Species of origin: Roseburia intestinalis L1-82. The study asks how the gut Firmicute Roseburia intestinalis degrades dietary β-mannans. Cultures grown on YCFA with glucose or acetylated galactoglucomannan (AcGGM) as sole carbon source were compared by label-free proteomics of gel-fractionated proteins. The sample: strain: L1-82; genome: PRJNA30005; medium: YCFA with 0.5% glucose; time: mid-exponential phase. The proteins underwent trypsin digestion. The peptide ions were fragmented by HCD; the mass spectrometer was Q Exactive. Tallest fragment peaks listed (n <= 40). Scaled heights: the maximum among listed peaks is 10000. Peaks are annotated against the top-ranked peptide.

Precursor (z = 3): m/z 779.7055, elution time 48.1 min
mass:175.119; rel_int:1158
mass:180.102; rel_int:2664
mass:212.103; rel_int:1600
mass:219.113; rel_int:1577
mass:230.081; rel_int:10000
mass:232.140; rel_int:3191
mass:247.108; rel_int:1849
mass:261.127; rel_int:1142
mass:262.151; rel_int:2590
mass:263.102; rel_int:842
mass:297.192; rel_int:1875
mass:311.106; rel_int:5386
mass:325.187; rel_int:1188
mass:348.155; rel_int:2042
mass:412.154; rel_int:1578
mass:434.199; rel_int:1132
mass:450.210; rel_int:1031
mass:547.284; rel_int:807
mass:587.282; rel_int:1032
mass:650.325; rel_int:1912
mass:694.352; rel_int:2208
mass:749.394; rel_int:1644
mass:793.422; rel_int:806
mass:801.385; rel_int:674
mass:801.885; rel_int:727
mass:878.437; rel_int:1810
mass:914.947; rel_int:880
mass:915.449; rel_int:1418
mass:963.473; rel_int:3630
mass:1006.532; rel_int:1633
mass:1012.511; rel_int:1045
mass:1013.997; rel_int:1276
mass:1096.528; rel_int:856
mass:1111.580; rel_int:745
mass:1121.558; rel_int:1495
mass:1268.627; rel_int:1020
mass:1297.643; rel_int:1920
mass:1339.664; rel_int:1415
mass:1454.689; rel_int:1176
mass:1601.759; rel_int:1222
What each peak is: y1 175.12, y2 262.15, y4 434.20, y5 547.28, y6 694.35, y7 793.42, b9 1096.53, b8-18 915.45
Rank 1: KFIQVDDSYFDDAVFIGDSR, 0.90
Modified residues: none
Calculated monoisotopic mass: 2336.0961 Da
Error: -0.6 ppm
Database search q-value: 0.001
Measured neutral mass: 2336.095 Da